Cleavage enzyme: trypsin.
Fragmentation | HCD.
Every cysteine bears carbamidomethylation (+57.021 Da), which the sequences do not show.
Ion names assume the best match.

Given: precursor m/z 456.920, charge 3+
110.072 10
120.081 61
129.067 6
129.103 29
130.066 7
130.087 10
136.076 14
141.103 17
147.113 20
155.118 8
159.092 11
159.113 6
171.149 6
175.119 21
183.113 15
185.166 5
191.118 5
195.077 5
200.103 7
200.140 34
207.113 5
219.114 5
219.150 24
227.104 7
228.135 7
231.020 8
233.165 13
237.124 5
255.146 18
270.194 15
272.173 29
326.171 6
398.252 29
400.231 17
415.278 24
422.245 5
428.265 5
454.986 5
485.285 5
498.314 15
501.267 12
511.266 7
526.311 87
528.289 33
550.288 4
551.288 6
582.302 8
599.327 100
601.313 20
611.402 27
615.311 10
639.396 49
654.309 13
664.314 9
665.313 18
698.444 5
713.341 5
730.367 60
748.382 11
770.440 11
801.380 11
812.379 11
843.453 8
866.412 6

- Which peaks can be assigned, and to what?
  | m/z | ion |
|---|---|
| 175.119 | y1+ |
| 191.118 | b3-NH3++ |
| 200.103 | internal AQ |
| 255.146 | y2-NH3+ |
| 270.194 | b2+ |
| 272.173 | y2+ |
| 398.252 | b3+ |
| 400.231 | y3+ |
| 498.314 | a4+ |
| 511.266 | y4-NH3+ |
| 526.311 | b4+ |
| 528.289 | y4+ |
| 550.288 | y9++ |
| 582.302 | y5-NH3+ |
| 599.327 | y5+ |
| 611.402 | a5+ |
| 639.396 | b5+ |
| 713.341 | y6-NH3+ |
| 730.367 | y6+ |
| 770.440 | b6+ |
| 843.453 | y7+ |

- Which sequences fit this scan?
  - RLQQLMAQQPR (90%)

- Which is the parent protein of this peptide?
  DNA repair protein XRCC3 (XRCC3, O43542), residues 150 to 160.